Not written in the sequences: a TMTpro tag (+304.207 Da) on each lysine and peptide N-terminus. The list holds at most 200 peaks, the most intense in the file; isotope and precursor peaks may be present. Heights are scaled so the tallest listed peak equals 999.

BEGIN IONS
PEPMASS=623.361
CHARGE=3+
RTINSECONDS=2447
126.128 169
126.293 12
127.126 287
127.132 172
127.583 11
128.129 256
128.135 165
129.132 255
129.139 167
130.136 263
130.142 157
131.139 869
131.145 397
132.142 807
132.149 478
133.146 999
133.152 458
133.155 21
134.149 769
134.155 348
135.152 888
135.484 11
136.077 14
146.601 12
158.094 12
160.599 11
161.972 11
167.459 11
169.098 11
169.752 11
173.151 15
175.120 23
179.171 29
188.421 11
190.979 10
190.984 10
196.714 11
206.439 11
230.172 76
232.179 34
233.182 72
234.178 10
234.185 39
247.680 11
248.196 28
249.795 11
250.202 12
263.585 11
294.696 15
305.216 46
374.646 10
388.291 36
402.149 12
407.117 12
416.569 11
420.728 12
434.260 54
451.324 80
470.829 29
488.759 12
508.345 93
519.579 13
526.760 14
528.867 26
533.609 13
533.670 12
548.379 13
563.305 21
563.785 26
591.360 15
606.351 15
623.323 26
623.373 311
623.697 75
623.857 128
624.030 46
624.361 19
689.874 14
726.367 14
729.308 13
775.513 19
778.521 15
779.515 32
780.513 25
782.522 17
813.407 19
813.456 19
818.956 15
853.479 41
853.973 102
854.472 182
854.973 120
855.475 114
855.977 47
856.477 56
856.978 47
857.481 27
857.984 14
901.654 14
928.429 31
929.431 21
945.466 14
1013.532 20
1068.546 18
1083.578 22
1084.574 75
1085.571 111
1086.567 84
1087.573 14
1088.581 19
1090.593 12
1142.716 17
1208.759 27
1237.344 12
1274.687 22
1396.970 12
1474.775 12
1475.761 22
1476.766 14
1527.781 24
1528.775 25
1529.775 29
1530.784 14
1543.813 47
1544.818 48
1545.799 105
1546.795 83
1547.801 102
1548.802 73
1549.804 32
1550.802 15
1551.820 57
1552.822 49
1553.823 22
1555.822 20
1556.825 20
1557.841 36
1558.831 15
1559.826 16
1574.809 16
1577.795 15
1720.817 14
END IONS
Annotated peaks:
  133.146 reporter
  135.152 reporter
  131.139 reporter
  132.142 reporter
  134.149 reporter
  132.149 reporter
  133.152 reporter
  131.145 reporter
  134.155 reporter
  127.126 reporter
  130.136 reporter
  128.129 reporter
  129.132 reporter
  127.132 reporter
  126.128 reporter
  129.139 reporter
  128.135 reporter
  130.142 reporter
  508.345 y(2)
  451.324 y(1)
  434.260 b(1)
  305.216 intact tag
  928.429 b(5)
  470.829 y(3)++
  133.155 reporter
  563.305 b(2)
  929.431 b(5) isotope
  813.407 b(4)
  1142.716 y(5)
  726.367 b(3)
  136.077 immonium Y
Proposed peptides:
1. EEYSDKGK - 0.90
Elemental formula: C64[13C]21H137N13[15N]6O26 | Explained intensity: 69% | Bond coverage: 7 of 7 | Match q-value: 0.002 | Protein match: Cyclin-dependent kinase 11B (Cdk11b, P24788) | Protein positions: 220-227 | Measured neutral mass: 1867.061 Da | Stretches of unproven order: none

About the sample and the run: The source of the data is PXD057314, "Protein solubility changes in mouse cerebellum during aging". Material from Mus musculus was analysed. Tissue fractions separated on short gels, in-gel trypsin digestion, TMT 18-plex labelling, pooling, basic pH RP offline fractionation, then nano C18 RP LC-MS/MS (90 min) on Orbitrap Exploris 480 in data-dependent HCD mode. Sample conditions: run type: fraction series; material: cerebellum; fraction: 64. Peptides were produced with trypsin as the protease. MS2 spectra: HCD, acquired on Orbitrap Exploris 480.